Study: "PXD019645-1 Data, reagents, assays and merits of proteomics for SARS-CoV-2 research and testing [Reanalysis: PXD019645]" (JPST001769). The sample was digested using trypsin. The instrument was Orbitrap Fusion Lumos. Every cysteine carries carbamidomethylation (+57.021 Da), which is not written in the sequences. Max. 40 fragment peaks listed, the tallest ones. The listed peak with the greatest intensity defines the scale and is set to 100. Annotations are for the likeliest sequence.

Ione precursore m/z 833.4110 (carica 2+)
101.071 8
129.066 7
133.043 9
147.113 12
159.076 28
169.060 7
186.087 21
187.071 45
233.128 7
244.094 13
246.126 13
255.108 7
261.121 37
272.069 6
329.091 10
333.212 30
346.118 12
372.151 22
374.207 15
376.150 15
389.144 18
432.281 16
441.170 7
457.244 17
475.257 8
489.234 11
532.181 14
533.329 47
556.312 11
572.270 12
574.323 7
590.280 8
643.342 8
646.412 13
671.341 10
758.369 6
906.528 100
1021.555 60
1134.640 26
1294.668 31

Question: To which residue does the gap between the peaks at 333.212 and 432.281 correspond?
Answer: The gap amounts to 99.069; the matching residue is valine (V) at residue mass 99.068.

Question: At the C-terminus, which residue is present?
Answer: That is lysine (K).

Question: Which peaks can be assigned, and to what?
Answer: [(101.07, "imm(Q)"), (129.07, "int(AG)"), (133.04, "imm(C(cam))"), (147.11, "y1"), (159.08, "a2"), (169.06, "b2-H2O"), (186.09, "int(GQ)"), (187.07, "b2"), (233.13, "int(PY-CO)"), (244.09, "b3"), (261.12, "int(PY)"), (333.21, "y3"), (346.12, "int(GQC)"), (372.15, "b4"), (374.21, "int(PYI)"), (376.15, "int(DPY)"), (432.28, "y4"), (475.26, "int(PYIT)"), (489.23, "int(IDPY)"), (532.18, "b5"), (533.33, "y5"), (574.32, "int(PYITV)"), (646.41, "y6"), (906.53, "y8"), (1021.56, "y9"), (1134.64, "y10"), (1294.67, "y11")]

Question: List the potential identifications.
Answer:
* DAGQCIDPYITVSVK (0.99)

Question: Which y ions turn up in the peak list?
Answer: y1, y3, y4, y5, y6, y8, y9, y10 and y11.

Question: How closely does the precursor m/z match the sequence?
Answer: The error is -0.3 ppm relative to the theoretical m/z of 833.4113.